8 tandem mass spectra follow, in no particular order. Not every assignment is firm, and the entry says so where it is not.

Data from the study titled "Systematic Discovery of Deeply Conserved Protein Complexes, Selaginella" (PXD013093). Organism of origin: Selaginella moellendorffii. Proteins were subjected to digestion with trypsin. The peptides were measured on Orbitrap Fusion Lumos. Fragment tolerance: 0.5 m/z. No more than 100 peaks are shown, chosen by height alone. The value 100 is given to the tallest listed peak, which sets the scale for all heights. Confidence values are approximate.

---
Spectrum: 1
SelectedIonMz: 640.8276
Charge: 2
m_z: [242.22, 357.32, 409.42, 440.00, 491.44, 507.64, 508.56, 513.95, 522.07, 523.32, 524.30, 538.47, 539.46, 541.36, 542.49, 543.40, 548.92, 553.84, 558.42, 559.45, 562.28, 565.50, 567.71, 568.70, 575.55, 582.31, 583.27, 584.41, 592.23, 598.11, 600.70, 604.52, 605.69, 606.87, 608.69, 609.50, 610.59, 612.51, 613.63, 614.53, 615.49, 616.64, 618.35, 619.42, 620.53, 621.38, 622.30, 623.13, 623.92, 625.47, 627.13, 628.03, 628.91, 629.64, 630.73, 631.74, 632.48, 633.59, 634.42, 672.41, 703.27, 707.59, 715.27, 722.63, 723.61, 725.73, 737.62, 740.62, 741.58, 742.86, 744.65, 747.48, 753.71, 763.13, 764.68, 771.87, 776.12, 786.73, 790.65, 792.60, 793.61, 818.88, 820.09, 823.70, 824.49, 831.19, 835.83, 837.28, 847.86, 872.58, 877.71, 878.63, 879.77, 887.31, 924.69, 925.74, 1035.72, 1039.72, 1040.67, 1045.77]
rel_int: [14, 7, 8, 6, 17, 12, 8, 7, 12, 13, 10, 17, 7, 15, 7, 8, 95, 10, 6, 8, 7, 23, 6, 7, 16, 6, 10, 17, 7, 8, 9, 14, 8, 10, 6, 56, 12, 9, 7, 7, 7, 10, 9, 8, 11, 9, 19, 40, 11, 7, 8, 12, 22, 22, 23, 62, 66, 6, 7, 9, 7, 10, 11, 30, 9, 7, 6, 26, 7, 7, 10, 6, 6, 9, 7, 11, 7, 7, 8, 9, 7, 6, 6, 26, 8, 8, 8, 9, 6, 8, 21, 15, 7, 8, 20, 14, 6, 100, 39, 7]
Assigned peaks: b(2) at 242.22 | b(3) at 357.32 | y(3) at 409.42 | y(4) at 538.47 | y(4) isotope at 539.46 | b(5)-H2O at 541.36 | b(5) at 559.45 | y(5) at 609.50 | y(5) isotope at 610.59 | precursor-H2O(2+) at 631.74 | y(6) at 722.63 | y(6) isotope at 723.61 | y(7) at 823.70 | b(8) at 872.58 | y(8) at 924.69 | y(8) isotope at 925.74 | b(9) at 1035.72 | y(9) at 1039.72 | y(9) isotope at 1040.67
ID: LQDTTLAEYAR
Reliability: 0.99
Other contenders: none close
Chemical formula: C55H89N15O20
Monoisotopic mass: 1279.6408 Da
Mass error: -0.1 ppm
Explained intensity: 32%
Measured neutral mass: 1279.641 Da

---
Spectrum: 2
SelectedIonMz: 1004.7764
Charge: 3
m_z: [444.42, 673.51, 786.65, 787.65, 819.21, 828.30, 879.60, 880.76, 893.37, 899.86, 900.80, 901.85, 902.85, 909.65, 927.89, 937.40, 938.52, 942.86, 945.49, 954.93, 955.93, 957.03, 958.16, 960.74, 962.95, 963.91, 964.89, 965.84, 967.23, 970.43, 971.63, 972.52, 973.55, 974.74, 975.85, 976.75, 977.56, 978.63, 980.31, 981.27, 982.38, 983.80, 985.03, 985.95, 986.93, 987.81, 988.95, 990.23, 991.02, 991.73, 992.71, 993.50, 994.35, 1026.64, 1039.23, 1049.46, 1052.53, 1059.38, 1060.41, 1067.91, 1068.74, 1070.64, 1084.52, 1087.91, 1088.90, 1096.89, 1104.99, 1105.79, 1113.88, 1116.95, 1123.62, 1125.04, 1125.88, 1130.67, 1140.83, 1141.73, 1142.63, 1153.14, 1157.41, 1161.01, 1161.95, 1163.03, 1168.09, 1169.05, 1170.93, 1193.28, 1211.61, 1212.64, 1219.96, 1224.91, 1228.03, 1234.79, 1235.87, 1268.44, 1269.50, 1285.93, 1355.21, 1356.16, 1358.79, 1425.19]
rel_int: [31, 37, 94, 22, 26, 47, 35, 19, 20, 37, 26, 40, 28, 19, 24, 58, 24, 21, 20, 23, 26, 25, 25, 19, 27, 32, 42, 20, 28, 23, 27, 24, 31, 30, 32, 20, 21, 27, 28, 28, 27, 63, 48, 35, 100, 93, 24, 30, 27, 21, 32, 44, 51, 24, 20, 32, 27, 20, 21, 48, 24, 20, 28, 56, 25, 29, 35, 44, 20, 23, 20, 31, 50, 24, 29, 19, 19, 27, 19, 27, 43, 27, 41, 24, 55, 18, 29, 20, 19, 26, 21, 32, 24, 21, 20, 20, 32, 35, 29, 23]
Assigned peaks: y(4) at 444.42 | y(6) at 673.51 | y(7) at 786.65 | y(7) isotope at 787.65 | y(15)(2+) at 828.30 | b(9) at 879.60 | b(9) isotope at 880.76 | y(8) at 899.86 | y(8) isotope at 900.80 | y(16)(2+) at 901.85 | y(17)(2+) at 937.40 | y(9) at 986.93 | y(18)(2+) at 994.35 | b(10) at 1026.64 | y(19)(2+) at 1067.91 | y(10) at 1087.91 | y(10) isotope at 1088.90 | b(11)-NH3 at 1123.62 | b(11) at 1140.83 | b(11) isotope at 1141.73 | y(21)(2+) at 1161.01 | b(22)-H2O(2+) at 1161.95 | b(22)(2+) at 1170.93 | b(12) at 1211.61 | b(12) isotope at 1212.64 | y(22)(2+) at 1224.91 | y(11) at 1234.79 | y(11) isotope at 1235.87 | y(23)(2+) at 1268.44 | y(25)(2+) at 1355.21 | b(13) at 1358.79
ID: SESSSSQADFNAFDM(+15.99)SAM(+15.99)TSLLNDPSIK
Reliability: 0.99
Other contenders: none close
Chemical formula: C124H194N32O51S2
Monoisotopic mass: 3011.3012 Da
Mass error: +2.0 ppm
Explained intensity: 37%
Measured neutral mass: 3011.307 Da

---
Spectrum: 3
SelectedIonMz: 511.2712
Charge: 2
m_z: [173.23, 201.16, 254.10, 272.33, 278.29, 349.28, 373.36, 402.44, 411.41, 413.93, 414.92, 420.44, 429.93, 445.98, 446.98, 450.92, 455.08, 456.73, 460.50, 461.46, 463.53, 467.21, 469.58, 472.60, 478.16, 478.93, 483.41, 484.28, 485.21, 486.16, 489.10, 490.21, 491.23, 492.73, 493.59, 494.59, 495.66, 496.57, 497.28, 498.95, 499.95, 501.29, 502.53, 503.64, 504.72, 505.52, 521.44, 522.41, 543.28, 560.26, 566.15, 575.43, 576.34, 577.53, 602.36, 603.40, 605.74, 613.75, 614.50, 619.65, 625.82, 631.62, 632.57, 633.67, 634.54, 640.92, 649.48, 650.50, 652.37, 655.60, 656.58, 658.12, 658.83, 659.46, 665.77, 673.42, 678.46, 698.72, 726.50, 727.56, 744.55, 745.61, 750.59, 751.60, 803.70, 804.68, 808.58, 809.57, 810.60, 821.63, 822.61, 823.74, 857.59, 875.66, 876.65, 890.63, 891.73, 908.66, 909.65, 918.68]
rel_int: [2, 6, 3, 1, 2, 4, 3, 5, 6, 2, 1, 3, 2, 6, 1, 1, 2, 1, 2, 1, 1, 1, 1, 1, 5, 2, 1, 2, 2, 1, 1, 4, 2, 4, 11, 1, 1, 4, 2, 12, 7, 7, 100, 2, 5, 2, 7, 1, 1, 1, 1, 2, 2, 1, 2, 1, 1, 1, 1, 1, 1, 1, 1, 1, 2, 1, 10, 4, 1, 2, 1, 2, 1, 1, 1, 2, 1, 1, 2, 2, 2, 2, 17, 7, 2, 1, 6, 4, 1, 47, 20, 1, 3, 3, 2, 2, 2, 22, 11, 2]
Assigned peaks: b(2) at 201.16 | y(3) at 349.28 | b(4) at 373.36 | y(8)(2+) at 411.41 | y(4) at 420.44 | y(9)(2+) at 455.08 | b(5) at 501.29 | precursor-H2O(2+) at 502.53 | y(5) at 521.44 | y(5) isotope at 522.41 | y(6) at 649.48 | y(6) isotope at 650.50 | b(7) at 673.42 | b(8) at 744.55 | y(7) at 750.59 | y(7) isotope at 751.60 | y(8) at 821.63 | y(8) isotope at 822.61 | b(9)-H2O at 857.59 | b(9) at 875.66 | b(9) isotope at 876.65 | y(9)-H2O at 890.63 | y(9)-H2O isotope at 891.73 | y(9) at 908.66 | y(9) isotope at 909.65
ID: ISATQTAAMK
Reliability: 0.99
Other contenders: none close
Chemical formula: C42H76N12O15S
Monoisotopic mass: 1020.5274 Da
Mass error: +0.5 ppm
Explained intensity: 64%
Measured neutral mass: 1020.528 Da

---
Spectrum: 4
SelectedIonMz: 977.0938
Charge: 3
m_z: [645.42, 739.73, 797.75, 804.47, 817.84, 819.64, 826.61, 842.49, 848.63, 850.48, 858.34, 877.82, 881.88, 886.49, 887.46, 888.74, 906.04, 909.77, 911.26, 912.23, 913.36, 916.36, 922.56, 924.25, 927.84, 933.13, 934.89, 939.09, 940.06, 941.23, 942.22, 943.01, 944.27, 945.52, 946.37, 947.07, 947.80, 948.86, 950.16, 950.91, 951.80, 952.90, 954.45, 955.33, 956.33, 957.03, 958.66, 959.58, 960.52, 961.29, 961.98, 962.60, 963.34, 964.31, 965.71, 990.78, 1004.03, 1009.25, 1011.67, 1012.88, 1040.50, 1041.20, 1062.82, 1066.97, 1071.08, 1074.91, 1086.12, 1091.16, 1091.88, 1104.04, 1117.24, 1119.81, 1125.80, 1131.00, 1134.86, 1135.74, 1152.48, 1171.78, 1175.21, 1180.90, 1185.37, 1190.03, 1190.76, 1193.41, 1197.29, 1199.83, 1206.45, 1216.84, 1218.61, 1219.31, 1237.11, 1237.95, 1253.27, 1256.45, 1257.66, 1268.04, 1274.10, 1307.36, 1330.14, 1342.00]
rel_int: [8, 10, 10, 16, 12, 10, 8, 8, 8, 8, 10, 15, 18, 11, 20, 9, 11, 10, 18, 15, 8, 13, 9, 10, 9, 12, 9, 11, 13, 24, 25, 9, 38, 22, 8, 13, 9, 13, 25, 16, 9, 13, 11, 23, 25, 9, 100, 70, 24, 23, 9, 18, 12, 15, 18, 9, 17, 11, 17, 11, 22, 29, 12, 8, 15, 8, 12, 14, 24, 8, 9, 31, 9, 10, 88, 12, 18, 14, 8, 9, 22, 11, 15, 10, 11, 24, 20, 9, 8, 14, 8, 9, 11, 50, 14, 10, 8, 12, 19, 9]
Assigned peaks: b(8) at 850.48 | y(25)(3+) at 944.27 | y(17)(2+) at 958.66 | y(18)(2+) at 1040.50 | y(19)(2+) at 1091.16 | y(20)(2+) at 1134.86 | y(22)(2+) at 1256.45
ID: VGDFNESTYYM(+15.99)EGNTGHPVFETAYGK
Reliability: 0.90
Other contenders: none close
Chemical formula: C130H181N31O45S
Monoisotopic mass: 2928.2549 Da
Mass error: +1.6 ppm
Explained intensity: 20%
Measured neutral mass: 2928.260 Da

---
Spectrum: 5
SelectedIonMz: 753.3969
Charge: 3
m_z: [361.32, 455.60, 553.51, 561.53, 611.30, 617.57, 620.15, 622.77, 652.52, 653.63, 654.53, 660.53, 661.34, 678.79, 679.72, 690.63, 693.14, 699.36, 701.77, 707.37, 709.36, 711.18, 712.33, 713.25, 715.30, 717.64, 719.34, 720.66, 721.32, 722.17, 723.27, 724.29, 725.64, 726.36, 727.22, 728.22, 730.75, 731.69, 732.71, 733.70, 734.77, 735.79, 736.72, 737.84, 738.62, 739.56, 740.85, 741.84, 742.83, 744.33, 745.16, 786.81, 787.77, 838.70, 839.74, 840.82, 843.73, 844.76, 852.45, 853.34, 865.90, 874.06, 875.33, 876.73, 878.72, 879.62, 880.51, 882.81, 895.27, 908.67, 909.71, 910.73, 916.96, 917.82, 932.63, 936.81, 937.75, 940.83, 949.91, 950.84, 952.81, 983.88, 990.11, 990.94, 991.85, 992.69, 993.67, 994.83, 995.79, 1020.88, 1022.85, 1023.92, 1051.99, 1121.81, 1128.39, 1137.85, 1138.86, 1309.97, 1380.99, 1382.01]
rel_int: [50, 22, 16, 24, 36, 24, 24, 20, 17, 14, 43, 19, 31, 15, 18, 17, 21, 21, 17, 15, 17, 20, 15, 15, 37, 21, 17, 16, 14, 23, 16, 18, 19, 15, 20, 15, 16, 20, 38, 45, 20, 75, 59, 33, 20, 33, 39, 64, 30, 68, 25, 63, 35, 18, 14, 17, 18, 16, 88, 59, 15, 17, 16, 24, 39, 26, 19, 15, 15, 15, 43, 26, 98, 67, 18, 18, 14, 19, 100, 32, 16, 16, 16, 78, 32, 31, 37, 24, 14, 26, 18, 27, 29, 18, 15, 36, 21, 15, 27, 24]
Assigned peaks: y(2) at 361.32 | b(8)(2+) at 455.60 | b(5) at 553.51 | y(9)(2+) at 561.53 | b(11)(2+) at 620.15 | b(6) at 652.52 | y(12)(2+) at 711.18 | b(7) at 838.70 | y(6) at 878.72 | y(6) isotope at 879.62 | b(8) at 909.71 | b(8) isotope at 910.73 | y(7)-NH3 at 932.63 | b(17)(2+) or y(7) at 949.91 | y(8) at 1020.88 | b(9) at 1022.85 | y(18)(2+) at 1051.99 | y(9) at 1121.81 | b(10) at 1137.85 | b(10) isotope at 1138.86 | b(12) at 1309.97 | b(13) at 1380.99 | b(13) isotope at 1382.01
ID: RPLADVWALDTAAKPYEWR
Reliability: 0.99
Other contenders: none close
Chemical formula: C105H156N28O28
Monoisotopic mass: 2257.1644 Da
Mass error: +2.0 ppm
Explained intensity: 23%
Measured neutral mass: 2257.169 Da

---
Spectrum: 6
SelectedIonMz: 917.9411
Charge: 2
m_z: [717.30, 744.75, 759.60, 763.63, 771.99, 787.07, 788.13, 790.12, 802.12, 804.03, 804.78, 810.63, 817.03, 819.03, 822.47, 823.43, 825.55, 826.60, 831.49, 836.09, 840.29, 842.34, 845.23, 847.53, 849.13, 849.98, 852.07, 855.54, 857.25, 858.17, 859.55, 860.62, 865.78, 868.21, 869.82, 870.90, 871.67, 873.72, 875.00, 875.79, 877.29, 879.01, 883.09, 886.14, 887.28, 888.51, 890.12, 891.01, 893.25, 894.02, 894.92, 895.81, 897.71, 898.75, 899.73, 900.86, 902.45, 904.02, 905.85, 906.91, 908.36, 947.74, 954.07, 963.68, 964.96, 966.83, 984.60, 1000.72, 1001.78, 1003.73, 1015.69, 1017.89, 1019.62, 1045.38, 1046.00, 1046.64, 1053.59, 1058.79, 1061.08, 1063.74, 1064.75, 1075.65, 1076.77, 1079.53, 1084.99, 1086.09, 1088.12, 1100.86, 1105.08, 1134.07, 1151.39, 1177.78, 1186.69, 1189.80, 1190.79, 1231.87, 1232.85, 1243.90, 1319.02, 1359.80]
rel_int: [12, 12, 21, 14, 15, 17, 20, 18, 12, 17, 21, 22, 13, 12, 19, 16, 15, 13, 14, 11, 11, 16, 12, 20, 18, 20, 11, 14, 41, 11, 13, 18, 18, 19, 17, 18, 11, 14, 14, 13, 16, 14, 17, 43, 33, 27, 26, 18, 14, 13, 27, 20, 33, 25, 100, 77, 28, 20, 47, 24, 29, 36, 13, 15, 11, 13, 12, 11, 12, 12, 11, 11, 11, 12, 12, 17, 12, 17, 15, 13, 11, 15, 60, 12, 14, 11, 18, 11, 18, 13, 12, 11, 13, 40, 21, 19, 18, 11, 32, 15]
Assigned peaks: b(7) at 759.60 | y(8) at 947.74 | b(9) at 1003.73 | y(9) at 1076.77 | y(10) at 1189.80 | y(10) isotope at 1190.79 | b(11) at 1231.87 | b(11) isotope at 1232.85 | y(11) at 1319.02 | b(12) at 1359.80
ID: GMSQLELEDEVQTDLK
Reliability: 0.90
Other contenders: none close
Chemical formula: C76H127N19O31S
Monoisotopic mass: 1833.8666 Da
Mass error: +0.6 ppm
Explained intensity: 14%
Measured neutral mass: 1833.868 Da

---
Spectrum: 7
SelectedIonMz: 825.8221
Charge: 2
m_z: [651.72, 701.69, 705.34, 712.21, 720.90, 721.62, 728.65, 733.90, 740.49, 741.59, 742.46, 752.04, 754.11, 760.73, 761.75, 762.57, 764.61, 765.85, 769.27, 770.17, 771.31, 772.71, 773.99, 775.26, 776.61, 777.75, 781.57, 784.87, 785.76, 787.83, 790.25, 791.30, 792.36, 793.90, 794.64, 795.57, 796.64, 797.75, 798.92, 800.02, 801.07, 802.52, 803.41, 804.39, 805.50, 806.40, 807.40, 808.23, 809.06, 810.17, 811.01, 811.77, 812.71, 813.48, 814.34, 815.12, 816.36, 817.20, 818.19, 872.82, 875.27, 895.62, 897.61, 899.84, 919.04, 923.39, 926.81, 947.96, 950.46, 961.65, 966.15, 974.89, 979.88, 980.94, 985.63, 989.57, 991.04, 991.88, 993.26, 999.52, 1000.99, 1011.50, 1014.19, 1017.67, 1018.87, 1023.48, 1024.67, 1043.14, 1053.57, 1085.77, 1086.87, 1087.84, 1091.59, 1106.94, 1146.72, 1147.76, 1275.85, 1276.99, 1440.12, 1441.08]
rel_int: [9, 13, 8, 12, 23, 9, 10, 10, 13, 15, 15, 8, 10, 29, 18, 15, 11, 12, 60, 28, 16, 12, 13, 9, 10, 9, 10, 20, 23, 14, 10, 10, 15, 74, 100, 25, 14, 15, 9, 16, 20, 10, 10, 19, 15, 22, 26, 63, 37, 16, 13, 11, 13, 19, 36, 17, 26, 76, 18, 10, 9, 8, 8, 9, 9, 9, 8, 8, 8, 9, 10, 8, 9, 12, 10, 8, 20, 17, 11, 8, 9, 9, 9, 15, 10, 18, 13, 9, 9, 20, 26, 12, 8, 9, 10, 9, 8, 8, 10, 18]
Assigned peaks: y(5) at 740.49 | precursor-H2O(2+) at 817.20
ID: MPM(+15.99)EENYWEM(+15.99)MK
Reliability: 0.35
Other contenders: MPM(+15.99)EENYWEMM(+15.99)K (prob. 0.25); M(+15.99)PMEENYWEM(+15.99)MK (prob. 0.15); M(+15.99)PMEENYWEMM(+15.99)K (prob. 0.10)
Positional isomers that this scan does not fully resolve.
Measured neutral mass: 1649.630 Da

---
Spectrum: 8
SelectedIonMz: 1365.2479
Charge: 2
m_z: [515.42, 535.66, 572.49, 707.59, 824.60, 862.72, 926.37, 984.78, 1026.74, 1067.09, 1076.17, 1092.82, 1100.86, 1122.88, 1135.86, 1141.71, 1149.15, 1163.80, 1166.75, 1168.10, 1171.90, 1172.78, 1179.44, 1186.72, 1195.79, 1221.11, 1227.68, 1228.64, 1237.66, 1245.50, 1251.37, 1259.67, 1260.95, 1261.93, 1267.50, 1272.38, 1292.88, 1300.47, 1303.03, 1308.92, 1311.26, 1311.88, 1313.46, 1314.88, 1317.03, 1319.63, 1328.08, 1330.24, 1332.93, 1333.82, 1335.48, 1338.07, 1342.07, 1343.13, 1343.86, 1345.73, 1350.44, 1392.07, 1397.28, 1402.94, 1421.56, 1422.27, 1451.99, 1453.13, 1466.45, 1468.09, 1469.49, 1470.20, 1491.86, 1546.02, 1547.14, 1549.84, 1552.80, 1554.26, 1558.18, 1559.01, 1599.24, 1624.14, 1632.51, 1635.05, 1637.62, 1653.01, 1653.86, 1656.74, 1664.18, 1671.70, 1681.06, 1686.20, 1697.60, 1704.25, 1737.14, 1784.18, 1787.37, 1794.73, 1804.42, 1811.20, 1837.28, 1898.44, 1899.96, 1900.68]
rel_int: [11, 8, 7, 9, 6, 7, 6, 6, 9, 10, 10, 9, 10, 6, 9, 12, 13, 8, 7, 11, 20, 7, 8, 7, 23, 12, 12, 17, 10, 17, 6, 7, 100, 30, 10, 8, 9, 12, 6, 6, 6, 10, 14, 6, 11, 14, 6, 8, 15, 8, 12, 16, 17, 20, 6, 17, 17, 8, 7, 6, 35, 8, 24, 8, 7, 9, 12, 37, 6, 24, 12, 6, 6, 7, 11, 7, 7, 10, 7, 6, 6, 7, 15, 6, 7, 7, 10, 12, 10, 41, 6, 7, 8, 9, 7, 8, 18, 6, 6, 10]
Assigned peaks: b(7) at 572.49 | b(11) at 1026.74 | y(9) at 1092.82 | y(10) at 1163.80 | b(13)-H2O at 1166.75 | y(22)(2+) at 1179.44 | y(11) at 1260.95 | y(11) isotope at 1261.93 | y(25)(2+) at 1314.88 | y(12)-H2O at 1342.07 | b(15)-H2O at 1451.99 | b(15)-H2O isotope at 1453.13 | b(15) at 1470.20 | y(13) at 1546.02 | y(13) isotope at 1547.14 | y(15)-H2O at 1686.20 | y(15) at 1704.25 | a(19) at 1837.28
ID: TLASAGAEILVGTWVPALNIFETSLR
Reliability: 0.90
Other contenders: none close
Chemical formula: C125H201N31O37
Monoisotopic mass: 2728.4800 Da
Mass error: +0.5 ppm
Explained intensity: 32%
From protein: enoyl-[acyl-carrier-protein] reductase (NADH) (SELMODRAFT_148643, D8RNK6)
Measured neutral mass: 2728.481 Da